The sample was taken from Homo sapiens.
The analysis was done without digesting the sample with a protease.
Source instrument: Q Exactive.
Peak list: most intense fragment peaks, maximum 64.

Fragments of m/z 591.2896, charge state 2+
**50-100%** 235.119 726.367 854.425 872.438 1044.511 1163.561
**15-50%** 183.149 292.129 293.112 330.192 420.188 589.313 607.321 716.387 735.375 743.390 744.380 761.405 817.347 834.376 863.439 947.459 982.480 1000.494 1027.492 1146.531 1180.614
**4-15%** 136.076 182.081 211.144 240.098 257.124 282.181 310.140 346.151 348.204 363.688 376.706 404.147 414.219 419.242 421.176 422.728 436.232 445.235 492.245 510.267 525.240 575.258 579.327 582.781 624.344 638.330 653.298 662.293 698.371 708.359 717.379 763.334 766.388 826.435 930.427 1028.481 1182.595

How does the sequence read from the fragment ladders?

Precursor record: m/z 591.2896 | charge 2+ | neutral mass 1180.565 Da.

y series read C-terminus first; origin at water plus a proton (19.018):
y1 182.081: +163.063 = Y
y2 310.140: +128.059 = Q
y4 575.258: +265.118 = tentatively H + Q, order unknown
y5 662.293: +87.035 = S
y6 763.334: +101.041 = T
y7 834.376: +71.042 = A
y8 947.459: +113.083 = L/I
y9 1044.511: +97.052 = P
From the last y ion to the whole peptide (MH+): 137.06 = H

Reading from the N-terminal end, the b series starts at a proton (1.007):
b2 235.119: +234.112 = tentatively A + Y, or F + S, or H + P, order unknown
b3 348.204: +113.085 = L/I
b4 419.242: +71.038 = A
b6 607.321: +188.079 = tentatively G + M, or S + T, order unknown
b7 744.380: +137.059 = H
b8 872.438: +128.058 = Q
b9 1000.494: +128.056 = Q
Between the last b ion and the whole peptide (MH+ - H2O): 163.07 = Y

The peptide matched here is HPLATSHQQY; its mass is calculated as 1180.563 Da. The mass differences alone cannot distinguish L from I.

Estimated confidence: 0.99
Peaks accounted for: y1+ = 182.081, y2+ = 310.140, y4+ = 575.258, y5+ = 662.293, y6+ = 763.334, y7+ = 834.376, y8+ = 947.459, y9+ = 1044.511, b2+ = 235.119, b3+ = 348.204, b4+ = 419.242, b6+ = 607.321, b7+ = 744.380, b8+ = 872.438, b9+ = 1000.494, y2-H2O+ = 292.129, y2-NH3+ = 293.112, y3-H2O+ = 420.188, y3-NH3+ = 421.176, y7-NH3+ = 817.347, y8-NH3+ = 930.427, y9-NH3+ = 1027.492, b3-H2O+ = 330.192, b6-H2O+ = 589.313, b7-H2O+ = 726.367, b7-H2O++ = 363.688, b8-H2O+ = 854.425, b9-H2O+ = 982.480, a6+ = 579.327, a7+ = 716.387, precursor-NH3++ = 582.781, PL-CO internal = 183.149, PL internal = 211.144, QQ internal = 257.124, PLA internal = 282.181, Y immonium = 136.076